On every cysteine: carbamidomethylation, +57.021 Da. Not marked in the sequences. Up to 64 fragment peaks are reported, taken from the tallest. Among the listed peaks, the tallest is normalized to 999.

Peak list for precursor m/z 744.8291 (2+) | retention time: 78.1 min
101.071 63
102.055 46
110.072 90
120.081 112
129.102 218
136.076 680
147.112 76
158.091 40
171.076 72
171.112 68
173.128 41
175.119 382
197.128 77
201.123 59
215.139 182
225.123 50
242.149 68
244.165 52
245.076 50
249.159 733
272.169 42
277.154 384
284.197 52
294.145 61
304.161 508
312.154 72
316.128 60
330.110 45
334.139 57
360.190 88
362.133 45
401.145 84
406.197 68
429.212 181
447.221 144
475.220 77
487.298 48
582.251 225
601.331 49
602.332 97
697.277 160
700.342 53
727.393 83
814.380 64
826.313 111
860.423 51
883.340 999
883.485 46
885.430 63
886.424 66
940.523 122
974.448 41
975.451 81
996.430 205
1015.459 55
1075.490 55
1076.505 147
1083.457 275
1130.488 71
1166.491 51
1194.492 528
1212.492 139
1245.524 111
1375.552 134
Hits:
1) IYT(fo)SIGEDYDER (confidence 0.90)
Precursor error: +1.4 ppm; Cleavages seen: 10 of 11; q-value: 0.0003; Source protein: Prohibitin 1 (Phb1, P67778); Position in protein: 106-117; Taxon: Mus musculus; Order not shown by the fragments: Y9-D10
Matched peaks:
  102.055 immonium E
  136.076 immonium Y
  158.091 y1-NH3
  171.112 int IG
  173.128 int SI-CO
  175.119 y1
  201.123 int SI
  245.076 int ED
  249.159 a2
  277.154 b2
  304.161 y2
  406.197 b3
  475.220 b4-H2O
  582.251 y4
  697.277 y5
  826.313 y6
  883.340 y7
  996.430 y8
  1083.457 y9
  1194.492 y10-H2O
  1212.492 y10
  1375.552 y11

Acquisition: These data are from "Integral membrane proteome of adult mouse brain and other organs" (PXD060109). The material is from Mus musculus. The sample: genotype: wild type; material: spleen; extract: integral membrane fraction (carbonate-extracted); time: adult. The peptides come from proteins digested with trypsin.